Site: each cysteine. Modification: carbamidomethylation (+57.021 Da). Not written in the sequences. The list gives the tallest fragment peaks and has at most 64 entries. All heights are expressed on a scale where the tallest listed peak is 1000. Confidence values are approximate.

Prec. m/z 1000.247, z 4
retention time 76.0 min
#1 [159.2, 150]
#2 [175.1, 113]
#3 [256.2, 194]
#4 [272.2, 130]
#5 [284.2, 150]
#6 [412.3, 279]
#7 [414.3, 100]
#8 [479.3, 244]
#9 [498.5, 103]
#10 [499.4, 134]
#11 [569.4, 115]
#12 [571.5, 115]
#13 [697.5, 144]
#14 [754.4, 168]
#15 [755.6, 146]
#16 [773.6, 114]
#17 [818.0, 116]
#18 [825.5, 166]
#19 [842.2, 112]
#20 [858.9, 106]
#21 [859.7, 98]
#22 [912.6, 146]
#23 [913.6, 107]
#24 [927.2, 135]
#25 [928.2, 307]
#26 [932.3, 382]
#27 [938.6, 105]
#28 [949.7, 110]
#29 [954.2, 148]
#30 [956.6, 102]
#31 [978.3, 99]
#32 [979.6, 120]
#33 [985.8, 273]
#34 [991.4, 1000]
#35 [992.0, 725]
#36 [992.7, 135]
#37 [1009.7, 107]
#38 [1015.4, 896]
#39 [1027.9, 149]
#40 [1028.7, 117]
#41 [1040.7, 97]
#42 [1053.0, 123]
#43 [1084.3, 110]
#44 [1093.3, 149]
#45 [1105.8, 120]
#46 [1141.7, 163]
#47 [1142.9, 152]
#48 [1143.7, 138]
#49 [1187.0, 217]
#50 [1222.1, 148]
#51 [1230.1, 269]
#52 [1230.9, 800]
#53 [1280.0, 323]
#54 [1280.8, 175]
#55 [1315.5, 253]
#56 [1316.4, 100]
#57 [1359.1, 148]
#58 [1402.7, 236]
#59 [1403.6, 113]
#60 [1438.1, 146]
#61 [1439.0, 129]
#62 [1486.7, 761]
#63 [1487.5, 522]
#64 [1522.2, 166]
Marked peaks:
m/z 159.2: imm. W
m/z 175.1: y1
m/z 256.2: y2-18 or b3-18
m/z 498.5: y4
m/z 569.4: y5
m/z 571.5: y10^2+
m/z 697.5: y6
m/z 754.4: b7-18
m/z 773.6: y14^2+
m/z 825.5: y7
m/z 912.6: y8
m/z 913.6: y8 isotope
m/z 927.2: y17^2+
m/z 956.6: b9
m/z 991.4: y29^3+
m/z 1040.7: y9
m/z 1141.7: y10
m/z 1187.0: y22^2+
m/z 1230.1: y23^2+
m/z 1280.0: y24^2+
m/z 1315.5: y25^2+
m/z 1359.1: y26^2+
m/z 1438.1: y28^2+
m/z 1486.7: y29^2+
m/z 1522.2: y30^2+
Match: SVSPWQSALAPASSAVSSTETTHGIGIYATQSQQASHVR
Confidence: very strong
Runners-up: none
PTMs: none
Calculated mass: 3996.9566 Da
Explained intensity: 39%
Bond coverage: 18 of 38
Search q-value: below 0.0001
From protein: Alveolin domain containing intermediate filament IMC15 (ALV5, A0A125YIK3)
Position in protein: 186-224
Species: Toxoplasma gondii
Measured neutral mass: 3996.959 Da
Residues the ladder does not order: S1-L9, A12-S13, S18-T22, H23-I25, G26-A29, S36-V38

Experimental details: Species of origin: Toxoplasma gondii. Cleaved with trypsin. Measured on Orbitrap Eclipse. Fragment m/z values are accurate only to about 0.5.